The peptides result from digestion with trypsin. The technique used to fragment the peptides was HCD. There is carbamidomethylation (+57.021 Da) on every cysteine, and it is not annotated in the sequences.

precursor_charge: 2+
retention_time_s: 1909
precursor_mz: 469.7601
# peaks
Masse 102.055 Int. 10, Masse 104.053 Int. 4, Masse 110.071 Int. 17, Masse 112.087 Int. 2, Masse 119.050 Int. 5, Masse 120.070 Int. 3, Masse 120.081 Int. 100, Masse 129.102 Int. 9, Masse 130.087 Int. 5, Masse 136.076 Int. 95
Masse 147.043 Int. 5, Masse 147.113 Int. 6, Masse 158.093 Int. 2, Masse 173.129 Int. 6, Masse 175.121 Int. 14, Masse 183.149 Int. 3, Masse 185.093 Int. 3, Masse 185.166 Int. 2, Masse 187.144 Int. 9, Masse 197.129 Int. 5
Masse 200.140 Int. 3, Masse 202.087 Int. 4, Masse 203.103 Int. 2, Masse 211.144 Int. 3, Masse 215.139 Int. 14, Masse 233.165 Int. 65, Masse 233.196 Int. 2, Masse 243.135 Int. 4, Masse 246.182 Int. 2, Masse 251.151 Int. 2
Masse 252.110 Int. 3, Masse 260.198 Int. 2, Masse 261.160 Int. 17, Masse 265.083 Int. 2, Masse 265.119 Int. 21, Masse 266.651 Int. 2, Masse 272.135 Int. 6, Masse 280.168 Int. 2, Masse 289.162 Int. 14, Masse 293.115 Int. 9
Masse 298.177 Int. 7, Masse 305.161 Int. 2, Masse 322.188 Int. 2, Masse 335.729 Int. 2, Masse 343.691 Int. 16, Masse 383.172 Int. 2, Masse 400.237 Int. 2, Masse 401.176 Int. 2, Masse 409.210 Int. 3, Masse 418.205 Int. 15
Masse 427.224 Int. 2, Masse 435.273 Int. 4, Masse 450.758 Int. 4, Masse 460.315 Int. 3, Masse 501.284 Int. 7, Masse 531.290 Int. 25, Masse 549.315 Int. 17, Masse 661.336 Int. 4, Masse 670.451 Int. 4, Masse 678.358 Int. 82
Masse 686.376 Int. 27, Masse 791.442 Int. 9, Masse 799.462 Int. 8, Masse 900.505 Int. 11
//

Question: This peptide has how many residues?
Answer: Residues: 7.

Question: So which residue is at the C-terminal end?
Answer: Arginine, written R.

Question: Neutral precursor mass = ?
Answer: It comes to 937.506 Da, via (m/z − 1.00728) × 2.

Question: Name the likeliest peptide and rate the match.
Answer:
1. FLFIENR - 0.99

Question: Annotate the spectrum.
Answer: imm E = 102.055 | imm R-NH3 = 112.087 | imm F = 120.081 | y1-NH3 = 158.093 | y1 = 175.121 | int IE-CO = 215.139 | a2 = 233.165 | int IE = 243.135 | b2 = 261.160 | y2-NH3 = 272.135 | y2 = 289.162 | y3-NH3 = 401.176 | y3 = 418.205 | y4 = 531.290 | y5-NH3 = 661.336 | y5 = 678.358 | y6 = 791.442
Probable co-eluting peptide: YEITTIHNLFR [z=3] - b2 = 293.115 | y2 = 322.188 | y3 = 435.273 | y4 = 549.315 | y5 = 686.376 | y6 = 799.462 | y7 = 900.505